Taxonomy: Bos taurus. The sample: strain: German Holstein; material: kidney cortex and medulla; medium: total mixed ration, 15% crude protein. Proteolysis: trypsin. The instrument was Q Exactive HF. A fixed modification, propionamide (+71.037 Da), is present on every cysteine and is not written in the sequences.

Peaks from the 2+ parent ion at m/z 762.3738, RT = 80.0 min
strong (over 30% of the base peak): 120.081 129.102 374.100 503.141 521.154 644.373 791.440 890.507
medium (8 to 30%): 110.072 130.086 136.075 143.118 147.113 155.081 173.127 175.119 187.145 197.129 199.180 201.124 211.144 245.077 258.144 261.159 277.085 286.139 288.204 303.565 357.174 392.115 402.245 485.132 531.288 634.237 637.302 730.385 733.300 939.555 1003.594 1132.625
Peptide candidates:
  (+27.99)-SEM(+15.99)EIVFLENLR, 70%
  S(+27.99)EM(+15.99)EIVFLENLR, 15%
  anything else, 15%
Positional isomers that this scan does not fully resolve.
Protein: Putative hydroxypyruvate isomerase (HYI, E1BAZ4)
Position in protein: 123-134
Taxon: Bos taurus
Neutral mass: 1522.733 Da
Peak annotations for the first candidate: 120.08 = Imm-F, 175.12 = y1, 245.08 = b2, 261.16 = int FL, 277.09 = int EM(+15.99), 288.20 = y2, 357.17 = int LEN, 374.10 = b3-H2O, 392.12 = b3, 402.25 = y3, 503.14 = b4-H2O, 521.15 = b4, 531.29 = y4, 634.24 = b5, 644.37 = y5, 733.30 = b6, 791.44 = y6, 890.51 = y7, 1003.59 = y8, 1132.63 = y9